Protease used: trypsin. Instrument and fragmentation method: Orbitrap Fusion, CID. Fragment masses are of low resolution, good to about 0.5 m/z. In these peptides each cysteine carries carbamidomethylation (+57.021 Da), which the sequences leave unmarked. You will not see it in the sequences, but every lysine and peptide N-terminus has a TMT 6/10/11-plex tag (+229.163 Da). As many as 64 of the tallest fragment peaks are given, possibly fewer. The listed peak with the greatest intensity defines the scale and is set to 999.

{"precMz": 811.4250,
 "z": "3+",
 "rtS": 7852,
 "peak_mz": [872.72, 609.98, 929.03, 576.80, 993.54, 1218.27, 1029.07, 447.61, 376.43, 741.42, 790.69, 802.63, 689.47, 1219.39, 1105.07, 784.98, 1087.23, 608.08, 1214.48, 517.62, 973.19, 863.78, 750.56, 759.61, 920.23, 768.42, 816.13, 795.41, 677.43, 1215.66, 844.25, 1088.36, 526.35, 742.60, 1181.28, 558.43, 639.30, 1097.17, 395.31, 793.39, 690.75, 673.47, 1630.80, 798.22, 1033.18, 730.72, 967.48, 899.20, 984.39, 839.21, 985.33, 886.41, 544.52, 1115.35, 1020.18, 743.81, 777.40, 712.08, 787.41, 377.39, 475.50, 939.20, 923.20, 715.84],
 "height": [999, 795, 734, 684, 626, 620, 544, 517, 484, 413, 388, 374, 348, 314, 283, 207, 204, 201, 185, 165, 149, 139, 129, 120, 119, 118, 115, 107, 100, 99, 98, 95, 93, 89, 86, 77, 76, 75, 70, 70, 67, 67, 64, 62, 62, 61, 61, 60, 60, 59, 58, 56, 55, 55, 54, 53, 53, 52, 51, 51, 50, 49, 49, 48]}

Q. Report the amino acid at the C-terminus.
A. Lysine (K).

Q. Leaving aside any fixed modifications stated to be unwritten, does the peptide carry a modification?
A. Affirmative: oxidation on M3.

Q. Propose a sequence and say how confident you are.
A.
1) GQM(ox)DQPANMPDSILLEAK (confidence 98%)

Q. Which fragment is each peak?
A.
- y(1) +K, 376.43
- y(2) +A, 447.61
- y(4) +LE, 689.47
- y(5) +L, 802.63
- y(9)++, 608.08
- y(10)++ +M, 673.47
- y(11)++ +N, 730.72
- b(4), 677.43
- b(9)++, 609.98
- b(11)++ +PD, 715.84
- b(12)++ +S, 759.61
- b(13) +I, 1630.80
- b(13)++, 816.13
- b(14)++ +L, 872.72
- b(15)++ +L, 929.03
- b(16)++ +E, 993.54
- b(17)++ +A, 1029.07
- y(3)-H2O, 558.43
- b(5)-H2O, 787.41
- b(12)-H2O++, 750.56
- b(15)-H2O++, 920.23
- b(17)-H2O++, 1020.18
- a(5), 777.40
- y(1) isotope, 377.39